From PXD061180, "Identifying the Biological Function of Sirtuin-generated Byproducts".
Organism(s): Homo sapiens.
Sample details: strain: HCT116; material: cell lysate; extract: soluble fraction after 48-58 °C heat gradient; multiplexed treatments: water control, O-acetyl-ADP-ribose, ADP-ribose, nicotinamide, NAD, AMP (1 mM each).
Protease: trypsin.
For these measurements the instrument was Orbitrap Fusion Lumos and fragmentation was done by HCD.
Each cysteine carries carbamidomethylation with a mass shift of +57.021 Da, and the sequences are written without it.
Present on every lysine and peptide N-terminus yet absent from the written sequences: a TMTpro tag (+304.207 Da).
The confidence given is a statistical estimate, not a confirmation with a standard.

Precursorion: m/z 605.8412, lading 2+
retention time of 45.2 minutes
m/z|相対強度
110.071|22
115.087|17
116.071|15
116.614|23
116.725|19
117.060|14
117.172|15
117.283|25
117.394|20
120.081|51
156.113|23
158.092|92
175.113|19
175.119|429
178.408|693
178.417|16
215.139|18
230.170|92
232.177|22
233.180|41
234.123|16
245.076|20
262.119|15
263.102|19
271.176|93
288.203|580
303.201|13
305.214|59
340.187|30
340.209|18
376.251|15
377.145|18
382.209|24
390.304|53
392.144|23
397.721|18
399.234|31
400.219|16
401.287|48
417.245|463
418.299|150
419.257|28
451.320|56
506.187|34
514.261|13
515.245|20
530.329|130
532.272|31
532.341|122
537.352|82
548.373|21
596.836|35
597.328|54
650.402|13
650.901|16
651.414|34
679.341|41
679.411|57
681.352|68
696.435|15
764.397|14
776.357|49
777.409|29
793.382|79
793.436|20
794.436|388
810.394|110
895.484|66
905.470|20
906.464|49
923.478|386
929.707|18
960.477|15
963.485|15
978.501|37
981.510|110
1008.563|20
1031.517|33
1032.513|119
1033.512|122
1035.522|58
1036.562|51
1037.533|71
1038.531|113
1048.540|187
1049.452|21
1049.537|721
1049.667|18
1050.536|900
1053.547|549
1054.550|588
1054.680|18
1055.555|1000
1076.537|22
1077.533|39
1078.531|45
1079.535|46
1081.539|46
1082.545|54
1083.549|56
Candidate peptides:
1. LNFDELR (confidence 99%)
Calculated monoisotopic mass: 1209.6678 Da | Mass error: +0.0 ppm | Share of listed intensity explained: 34% | Backbone bonds with an ion: 6 of 6 | Taxon: Homo sapiens | Measured neutral mass: 1209.668 Da | Order taken from the database: none
Peak assignments:
| m/z | ion |
|---|---|
| 288.203 | y_2 |
| 417.245 | y_3 |
| 175.119 | y_1 |
| 794.436 | b_4 |
| 923.478 | b_5 |
| 418.299 | b_1 |
| 532.341 | b_2 |
| 271.176 | y_2-NH3 |
| 158.092 | y_1-NH3 |
| 793.382 | y_6 |
| 895.484 | a_5 |
| 305.214 | cleaved tag |
| 679.411 | b_3 |
| 597.328 | prec-NH3^2+ |
| 390.304 | a_1 |
| 1036.562 | b_6 |
| 120.081 | immonium F |
| 776.357 | y_6-NH3 |
| 679.341 | y_5 |
| 596.836 | prec-H2O^2+ |
| 651.414 | a_3 |
| 506.187 | NFDE internal |
| 399.234 | y_3-H2O |
| 532.272 | y_4 |
| 777.409 | b_4-NH3 |
| 392.144 | FDE internal |
| 1008.563 | a_6 |
| 515.245 | y_4-NH3 |
| 905.470 | b_5-H2O |
| 377.145 | NFD internal |
| 400.219 | y_3-NH3 |
| 514.261 | y_4-H2O |